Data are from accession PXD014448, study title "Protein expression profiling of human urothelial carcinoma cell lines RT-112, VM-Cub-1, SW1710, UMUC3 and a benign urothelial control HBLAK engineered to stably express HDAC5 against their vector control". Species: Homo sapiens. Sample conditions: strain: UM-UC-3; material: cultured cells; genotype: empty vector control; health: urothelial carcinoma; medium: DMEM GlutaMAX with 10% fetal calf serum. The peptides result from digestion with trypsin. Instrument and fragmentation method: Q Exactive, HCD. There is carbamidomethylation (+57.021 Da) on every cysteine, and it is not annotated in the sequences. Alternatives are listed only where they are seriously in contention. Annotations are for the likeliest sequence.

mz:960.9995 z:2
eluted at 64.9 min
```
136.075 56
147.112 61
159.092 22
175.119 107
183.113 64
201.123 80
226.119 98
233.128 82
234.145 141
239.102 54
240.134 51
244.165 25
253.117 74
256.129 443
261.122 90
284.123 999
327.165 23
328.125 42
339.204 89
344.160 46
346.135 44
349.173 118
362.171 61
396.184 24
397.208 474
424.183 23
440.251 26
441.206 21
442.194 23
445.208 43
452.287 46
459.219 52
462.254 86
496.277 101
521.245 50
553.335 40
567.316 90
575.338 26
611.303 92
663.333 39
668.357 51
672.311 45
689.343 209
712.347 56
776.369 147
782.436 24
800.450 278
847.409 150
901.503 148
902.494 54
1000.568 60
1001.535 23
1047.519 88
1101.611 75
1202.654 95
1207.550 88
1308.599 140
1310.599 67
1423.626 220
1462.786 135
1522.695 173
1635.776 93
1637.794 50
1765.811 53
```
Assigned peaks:
m/z 147.112: y1
m/z 234.145: y2
m/z 349.173: y3
m/z 462.254: y4
m/z 575.338: y5
m/z 800.450: y7
m/z 901.503: y8
m/z 1000.568: y9
m/z 1101.611: y10
m/z 1202.654: y11
m/z 1462.786: y13
m/z 201.123: b2
m/z 459.219: b5
m/z 782.436: y7-H2O
m/z 183.113: b2-H2O
m/z 240.134: b3-H2O
m/z 327.165: b4-H2O
m/z 441.206: b5-H2O
m/z 442.194: b5-NH3
m/z 339.204: int PQI
m/z 344.160: int PYT-H2O
m/z 346.135: int SGSN
m/z 362.171: int PYT
m/z 440.251: int TPQI
m/z 452.287: int PQII
m/z 567.316: int PQIIN[Deamidated]
m/z 663.333: int PYTTVT
m/z 136.075: immonium Y
Matches: {"LSGSNPYTTVTPQIIN[Deamidated]SK": 0.99}
Monoisotopic mass: 1919.9840 Da; Error: +0.2 ppm; Explained intensity: 31%; Bond coverage: 12 of 17; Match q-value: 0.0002; Species: Homo sapiens; Precursor neutral mass: 1919.984 Da